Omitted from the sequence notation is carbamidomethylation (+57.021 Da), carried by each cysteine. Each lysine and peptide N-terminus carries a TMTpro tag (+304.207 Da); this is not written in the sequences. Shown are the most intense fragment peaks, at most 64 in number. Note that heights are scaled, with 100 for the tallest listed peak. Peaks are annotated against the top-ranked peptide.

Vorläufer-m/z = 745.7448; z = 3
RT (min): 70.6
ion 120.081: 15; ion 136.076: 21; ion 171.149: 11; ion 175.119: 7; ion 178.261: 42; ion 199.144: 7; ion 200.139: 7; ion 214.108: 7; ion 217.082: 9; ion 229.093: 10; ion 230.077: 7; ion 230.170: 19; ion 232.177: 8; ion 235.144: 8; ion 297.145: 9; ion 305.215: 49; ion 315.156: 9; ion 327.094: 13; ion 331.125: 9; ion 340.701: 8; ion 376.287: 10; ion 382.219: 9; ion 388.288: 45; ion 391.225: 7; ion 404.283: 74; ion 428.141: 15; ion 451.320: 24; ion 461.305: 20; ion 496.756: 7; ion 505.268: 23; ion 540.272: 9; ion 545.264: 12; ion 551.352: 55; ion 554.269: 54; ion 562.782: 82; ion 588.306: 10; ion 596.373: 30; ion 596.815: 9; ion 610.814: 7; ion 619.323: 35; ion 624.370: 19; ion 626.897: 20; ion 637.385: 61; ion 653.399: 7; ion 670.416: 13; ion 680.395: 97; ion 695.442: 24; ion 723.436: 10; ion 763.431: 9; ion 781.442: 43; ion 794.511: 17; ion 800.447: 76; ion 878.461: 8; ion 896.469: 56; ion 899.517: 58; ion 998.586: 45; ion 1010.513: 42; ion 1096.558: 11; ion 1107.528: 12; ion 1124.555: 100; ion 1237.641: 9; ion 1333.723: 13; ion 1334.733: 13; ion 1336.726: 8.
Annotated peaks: 637.385 -> y3+; 800.447 -> y4+; 899.517 -> y5+; 998.586 -> y6+; 404.283 -> b1+; 551.352 -> b2+; 680.395 -> b3+; 781.442 -> b4+; 896.469 -> b5+; 1010.513 -> b6+; 1124.555 -> b7+; 1237.641 -> b8+; 763.431 -> b4-H2O+; 878.461 -> b5-H2O+; 1107.528 -> b7-NH3+; 376.287 -> a1+; 1096.558 -> a7+; 171.149 -> int(VV-CO); 199.144 -> int(VV); 217.082 -> int(TD); 229.093 -> int(NN); 230.077 -> int(DN); 331.125 -> int(TDN); 596.373 -> int(YK); 653.399 -> int(YKG); 695.442 -> int(VYK); 794.511 -> int(VVYK); 120.081 -> Imm-F; 136.076 -> Imm-Y; 305.215 -> intact tag
ID: VFETDNNIVVYKGE (almost certain)
Modifications: only the fixed ones
Share of listed intensity explained: 62%
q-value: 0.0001
Protein match: 6-pyruvoyl tetrahydrobiopterin synthase (Pts, Q9R1Z7)
Residues whose order the peaks leave open: K12-E14

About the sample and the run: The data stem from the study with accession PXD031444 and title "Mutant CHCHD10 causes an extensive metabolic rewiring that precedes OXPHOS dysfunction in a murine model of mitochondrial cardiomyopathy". Source species: Mus musculus. Sample conditions: material: heart. Enzyme: trypsin. MS instrument: Orbitrap Fusion Lumos | fragmentation: HCD.